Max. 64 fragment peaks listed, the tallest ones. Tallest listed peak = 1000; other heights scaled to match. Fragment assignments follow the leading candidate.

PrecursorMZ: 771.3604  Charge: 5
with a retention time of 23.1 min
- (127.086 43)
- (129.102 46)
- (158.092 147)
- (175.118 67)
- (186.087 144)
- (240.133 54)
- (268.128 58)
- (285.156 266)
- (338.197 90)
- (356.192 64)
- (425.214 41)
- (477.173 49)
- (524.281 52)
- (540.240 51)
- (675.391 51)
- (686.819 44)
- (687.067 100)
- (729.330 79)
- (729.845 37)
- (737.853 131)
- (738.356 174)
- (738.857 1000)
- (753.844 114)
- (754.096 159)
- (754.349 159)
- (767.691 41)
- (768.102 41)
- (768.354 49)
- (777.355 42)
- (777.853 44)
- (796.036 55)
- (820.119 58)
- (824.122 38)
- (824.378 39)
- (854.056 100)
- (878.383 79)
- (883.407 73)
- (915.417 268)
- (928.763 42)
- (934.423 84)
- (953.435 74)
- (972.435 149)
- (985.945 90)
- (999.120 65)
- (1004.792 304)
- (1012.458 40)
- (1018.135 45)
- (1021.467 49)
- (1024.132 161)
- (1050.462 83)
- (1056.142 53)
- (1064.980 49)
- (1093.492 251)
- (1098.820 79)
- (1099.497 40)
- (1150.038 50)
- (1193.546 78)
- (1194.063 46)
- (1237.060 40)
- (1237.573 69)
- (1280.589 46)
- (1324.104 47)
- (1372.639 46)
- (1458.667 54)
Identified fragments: 1004.792 y30 3+, 915.417 y26 3+, 285.156 b3, 1093.492 y20 2+, 972.435 y29 3+, 158.092 a2, 186.087 b2, 854.056 y24 3+, 338.197 y5 2+, 985.945 y17 2+, 934.423 y27 3+, 729.330 y20 3+, 878.383 y15 2+, 1193.546 y22 2+, 953.435 y28 3+, 1237.573 y23 2+ isotope, 175.118 y1, 356.192 b4, 268.128 b3-NH3, 796.036 y22 3+, 524.281 b6-H2O, 675.391 y5, 1150.038 y21 2+, 1021.467 y18 2+, 1064.980 y19 2+, 768.354 y13-H2O 2+, 1324.104 y25 2+, 1280.589 y24 2+, 1372.639 y26 2+, 777.853 y13 2+ isotope, 777.355 y13 2+, 425.214 b5-H2O, 1012.458 y18-H2O 2+, 1237.060 y23 2+
Candidates:
#1 NAVASVQNGPGGGPSSSSIGSASKSDESSTEETDKSRER, probability 0.99
Calculated mass: 3851.7642 Da
Backbone bonds with an ion: 21 of 38
Taxon: Homo sapiens
Observed mass: 3851.766 Da
Stretches of unproven order: N1-A2, S5-G9, S23-K24, S25-D26, E27-D34, K35-E38

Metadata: The specimen is from Homo sapiens. The sample: clinical group: histologically normal; time: fetal; material: ovary; extract: basic reversed-phase peptide fractionation; method: basic reversed-phase fractionation, LTQ Orbitrap Elite; fraction: 19. The protease used was trypsin. Method used for fragmentation: HCD.